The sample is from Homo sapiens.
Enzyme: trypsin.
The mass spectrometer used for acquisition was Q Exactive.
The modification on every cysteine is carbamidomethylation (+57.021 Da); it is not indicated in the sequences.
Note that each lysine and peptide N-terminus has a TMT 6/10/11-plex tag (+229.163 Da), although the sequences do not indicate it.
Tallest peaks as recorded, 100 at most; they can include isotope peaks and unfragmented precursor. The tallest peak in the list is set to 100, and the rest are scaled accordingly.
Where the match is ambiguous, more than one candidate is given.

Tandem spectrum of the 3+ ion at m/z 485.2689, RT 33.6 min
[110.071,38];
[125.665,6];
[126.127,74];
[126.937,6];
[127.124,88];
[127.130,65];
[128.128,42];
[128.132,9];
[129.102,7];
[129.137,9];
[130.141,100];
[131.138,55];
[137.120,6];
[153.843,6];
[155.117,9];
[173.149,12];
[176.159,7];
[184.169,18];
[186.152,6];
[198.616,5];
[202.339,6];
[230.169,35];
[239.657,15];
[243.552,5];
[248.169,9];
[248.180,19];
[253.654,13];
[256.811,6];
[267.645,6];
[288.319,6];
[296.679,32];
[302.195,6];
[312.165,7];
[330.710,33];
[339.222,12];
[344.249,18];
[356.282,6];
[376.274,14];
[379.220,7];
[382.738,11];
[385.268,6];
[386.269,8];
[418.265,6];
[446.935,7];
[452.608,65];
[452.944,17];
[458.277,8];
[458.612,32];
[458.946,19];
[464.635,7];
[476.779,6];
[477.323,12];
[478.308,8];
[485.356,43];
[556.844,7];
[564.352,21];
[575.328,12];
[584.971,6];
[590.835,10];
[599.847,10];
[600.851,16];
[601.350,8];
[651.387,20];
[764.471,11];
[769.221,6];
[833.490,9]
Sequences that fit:
1. RHS(+79.97)LSSTK - 0.99
PTMs: phosphorylation on S3
Molecular formula: C53[13C]8H107N16[15N]2O20P
Precursor error: -0.5 ppm
Explained intensity: 62%
Bonds covered: 6 of 7
Protein: Huntingtin (HTT, P42858)
Ion assignments: 110.071 -> H immonium, 126.127 -> reporter, 127.124 -> reporter, 127.130 -> reporter, 128.128 -> reporter, 128.132 -> reporter, 129.137 -> reporter, 130.141 -> reporter, 131.138 -> reporter, 230.169 -> tag ion, 253.654 -> b2-NH3 2+, 296.679 -> b3-H3PO4 2+, 376.274 -> y1, 382.738 -> y5 2+, 386.269 -> b1, 452.608 -> precursor-H3PO4 3+, 452.944 -> precursor-H3PO4 3+ M+1, 477.323 -> y2, 564.352 -> y3, 651.387 -> y4, 764.471 -> y5, 833.490 -> y6-H3PO4